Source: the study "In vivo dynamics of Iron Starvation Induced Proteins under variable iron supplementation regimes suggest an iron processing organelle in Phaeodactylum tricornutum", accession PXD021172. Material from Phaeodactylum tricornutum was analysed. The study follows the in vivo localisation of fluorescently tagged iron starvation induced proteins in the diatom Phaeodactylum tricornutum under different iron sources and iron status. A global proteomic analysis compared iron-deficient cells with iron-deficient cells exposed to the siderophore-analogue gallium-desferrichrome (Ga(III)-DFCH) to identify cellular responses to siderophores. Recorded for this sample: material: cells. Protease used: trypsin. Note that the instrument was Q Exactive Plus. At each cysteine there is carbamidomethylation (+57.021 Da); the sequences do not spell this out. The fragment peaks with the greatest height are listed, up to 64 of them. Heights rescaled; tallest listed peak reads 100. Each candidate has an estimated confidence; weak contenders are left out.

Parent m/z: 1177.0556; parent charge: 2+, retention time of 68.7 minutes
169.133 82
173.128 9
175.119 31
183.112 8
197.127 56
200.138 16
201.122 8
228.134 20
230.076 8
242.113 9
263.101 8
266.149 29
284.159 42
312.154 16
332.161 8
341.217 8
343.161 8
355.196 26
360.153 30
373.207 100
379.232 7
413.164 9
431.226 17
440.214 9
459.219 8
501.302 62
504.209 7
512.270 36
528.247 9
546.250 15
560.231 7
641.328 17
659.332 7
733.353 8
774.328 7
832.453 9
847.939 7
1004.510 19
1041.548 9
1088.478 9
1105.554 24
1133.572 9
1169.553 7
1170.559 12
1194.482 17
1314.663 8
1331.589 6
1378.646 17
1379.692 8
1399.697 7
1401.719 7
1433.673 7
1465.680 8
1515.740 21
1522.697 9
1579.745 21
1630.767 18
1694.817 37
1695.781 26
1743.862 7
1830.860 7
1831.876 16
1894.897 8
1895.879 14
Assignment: FDPVSLDGGSSWTGDM(ox)ALKPGSL
Estimated confidence: confident, 99%
Formula: C103H157N25O36S; Calculated mass: 2352.0944 Da; Matched intensity: 58%; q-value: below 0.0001; Protein: Glucose-6-phosphate 1-epimerase (PTTT1_LOCUS5331, A0A8J9X038); Taxon: Phaeodactylum tricornutum; Neutral mass: 2352.097 Da; Residues whose order the peaks leave open: F1-D2, S11-W12, G14-D15, M16-L18, P20-L23
Explained peaks: 201.122 (y2-H2O), 230.076 (int DGG), 242.113 (int PGS), 263.101 (b2), 266.149 (int PVS-H2O), 284.159 (int PVS), 312.154 (int DPV), 332.161 (a3), 343.161 (int LDGG), 355.196 (y4-H2O), 360.153 (b3), 373.207 (y4), 431.226 (a4), 459.219 (b4), 501.302 (y5), 512.270 (int PVSLD), 528.247 (b5-H2O), 546.250 (b5), 641.328 (b6-H2O), 659.332 (b6), 733.353 (y14 2+), 832.453 (y8), 1004.510 (y10), 1041.548 (y11-CH4SO), 1105.554 (y11), 1314.663 (y13-CH4SO), 1331.589 (b13-H2O), 1378.646 (y13), 1465.680 (y14), 1515.740 (y16-CH4SO), 1522.697 (y15), 1579.745 (y16), 1630.767 (y17-CH4SO), 1894.897 (y19)